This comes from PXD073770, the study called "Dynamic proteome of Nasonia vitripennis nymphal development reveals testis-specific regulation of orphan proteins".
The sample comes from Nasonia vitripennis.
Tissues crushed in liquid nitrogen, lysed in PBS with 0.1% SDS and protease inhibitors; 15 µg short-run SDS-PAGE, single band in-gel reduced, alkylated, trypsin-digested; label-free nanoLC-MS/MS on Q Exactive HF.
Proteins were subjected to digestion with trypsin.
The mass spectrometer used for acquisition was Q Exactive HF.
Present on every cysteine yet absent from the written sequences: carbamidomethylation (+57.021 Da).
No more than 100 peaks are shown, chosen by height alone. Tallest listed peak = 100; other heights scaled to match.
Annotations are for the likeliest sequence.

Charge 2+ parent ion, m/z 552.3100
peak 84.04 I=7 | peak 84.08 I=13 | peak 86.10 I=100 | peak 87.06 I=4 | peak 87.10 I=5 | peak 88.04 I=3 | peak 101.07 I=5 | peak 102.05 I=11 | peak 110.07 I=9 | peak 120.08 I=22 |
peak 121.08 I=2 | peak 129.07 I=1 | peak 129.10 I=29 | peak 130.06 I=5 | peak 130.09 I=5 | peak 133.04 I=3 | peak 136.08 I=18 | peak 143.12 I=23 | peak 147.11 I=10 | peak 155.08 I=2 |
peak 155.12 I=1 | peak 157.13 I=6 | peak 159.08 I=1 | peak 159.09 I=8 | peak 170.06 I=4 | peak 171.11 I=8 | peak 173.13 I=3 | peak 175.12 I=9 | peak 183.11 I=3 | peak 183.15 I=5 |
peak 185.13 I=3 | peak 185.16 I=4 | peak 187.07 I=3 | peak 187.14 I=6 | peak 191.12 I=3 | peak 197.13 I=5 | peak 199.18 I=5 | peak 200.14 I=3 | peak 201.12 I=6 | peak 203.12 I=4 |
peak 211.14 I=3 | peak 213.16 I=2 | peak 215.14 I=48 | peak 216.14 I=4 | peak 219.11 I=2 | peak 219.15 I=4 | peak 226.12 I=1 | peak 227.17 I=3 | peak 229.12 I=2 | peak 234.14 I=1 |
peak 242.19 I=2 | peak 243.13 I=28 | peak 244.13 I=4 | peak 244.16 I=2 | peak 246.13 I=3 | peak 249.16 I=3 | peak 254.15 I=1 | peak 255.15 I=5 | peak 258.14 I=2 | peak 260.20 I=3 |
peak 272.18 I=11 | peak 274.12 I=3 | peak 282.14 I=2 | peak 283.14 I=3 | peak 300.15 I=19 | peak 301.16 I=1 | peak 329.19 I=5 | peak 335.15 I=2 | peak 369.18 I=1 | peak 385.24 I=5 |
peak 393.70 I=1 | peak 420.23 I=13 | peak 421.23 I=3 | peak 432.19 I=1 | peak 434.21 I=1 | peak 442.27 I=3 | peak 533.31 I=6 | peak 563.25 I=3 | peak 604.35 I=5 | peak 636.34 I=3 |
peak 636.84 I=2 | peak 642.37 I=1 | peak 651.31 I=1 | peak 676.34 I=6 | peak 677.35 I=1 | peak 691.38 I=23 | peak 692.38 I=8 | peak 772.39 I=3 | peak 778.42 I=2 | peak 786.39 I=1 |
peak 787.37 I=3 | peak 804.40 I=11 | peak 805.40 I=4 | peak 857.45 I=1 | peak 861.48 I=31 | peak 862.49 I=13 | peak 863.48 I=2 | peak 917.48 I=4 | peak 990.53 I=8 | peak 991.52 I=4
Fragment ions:
| m/z | ion |
|---|---|
| 147.11 | y1 |
| 260.20 | y2 |
| 420.23 | y3 |
| 533.31 | y4 |
| 604.35 | y5 |
| 691.38 | y6 |
| 861.48 | y8 |
| 990.53 | y9 |
| 243.13 | b2 |
| 300.15 | b3 |
| 129.10 | y1-H2O |
| 130.09 | y1-NH3 |
| 242.19 | y2-H2O |
| 282.14 | b3-H2O |
| 215.14 | a2 |
| 143.12 | int GL-CO |
| 157.13 | int AI-CO |
| 159.08 | int SA |
| 171.11 | int GL |
| 173.13 | int LS-CO |
| 183.11 | int LS-H2O |
| 185.13 | int AI |
| 187.07 | int EG |
| 201.12 | int LS |
| 246.13 | int IC-CO |
| 258.14 | int GLS |
| 274.12 | int IC |
| 385.24 | int LSAI |
| 432.19 | int SAIC |
| 84.04 | immonium E-H2O |
| 84.08 | immonium K-NH3 |
| 86.10 | immonium L/I |
| 102.05 | immonium E |
| 133.04 | immonium C(cam) |
| 87.10 | immonium L/I isotope |
| 216.14 | a2 isotope |
| 244.13 | b2 isotope |
| 301.16 | b3 isotope |
| 421.23 | y3 isotope |
| 692.38 | y6 isotope |
| 862.49 | y8 isotope |
ID: LEGLSAICLK
Probability: 0.99
PTMs: only the fixed ones
Error: -0.2 ppm
Matched intensity: 66%
Cleavages seen: 9 of 9
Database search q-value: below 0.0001
Precursor neutral mass: 1102.605 Da
Order not shown by the fragments: none